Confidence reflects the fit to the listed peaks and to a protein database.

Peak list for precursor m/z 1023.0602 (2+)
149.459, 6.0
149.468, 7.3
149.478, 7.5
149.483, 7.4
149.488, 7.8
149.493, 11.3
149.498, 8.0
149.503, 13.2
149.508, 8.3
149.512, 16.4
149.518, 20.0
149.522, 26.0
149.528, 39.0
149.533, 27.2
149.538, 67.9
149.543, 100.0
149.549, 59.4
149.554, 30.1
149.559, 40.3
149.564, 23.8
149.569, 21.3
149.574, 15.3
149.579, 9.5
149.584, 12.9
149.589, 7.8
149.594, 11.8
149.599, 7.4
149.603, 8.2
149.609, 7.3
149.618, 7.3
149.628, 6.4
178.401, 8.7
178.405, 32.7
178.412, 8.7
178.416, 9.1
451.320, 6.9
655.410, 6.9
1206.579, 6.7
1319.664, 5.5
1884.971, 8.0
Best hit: (tmtpro)-EEAQSLEDLAGFK(tmtpro)
Estimated confidence: good
PTMs: a TMTpro tag on the N-terminus and a TMTpro tag on K13 | Chemical formula: C78[13C]14H147N17[15N]4O30 | Calculated mass: 2044.0974 Da | Share of listed intensity explained: 4% | Backbone bonds with an ion: 4 of 12 | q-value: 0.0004 | From protein: Proliferation marker protein Ki-67 (MKI67, P46013)
Peak assignments: y3 = 655.410, y1 = 451.320, b8 = 1206.579, b9 = 1319.664

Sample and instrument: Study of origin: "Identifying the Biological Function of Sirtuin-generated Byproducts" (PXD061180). Taxonomy: Homo sapiens. Sample conditions: strain: HCT116; material: cell lysate; extract: soluble fraction after 48-58 °C heat gradient; multiplexed treatments: water control, O-acetyl-ADP-ribose, ADP-ribose, nicotinamide, NAD, AMP (1 mM each). Proteins were proteolysed with trypsin. Which instrument and fragmentation? Orbitrap Fusion Lumos and HCD.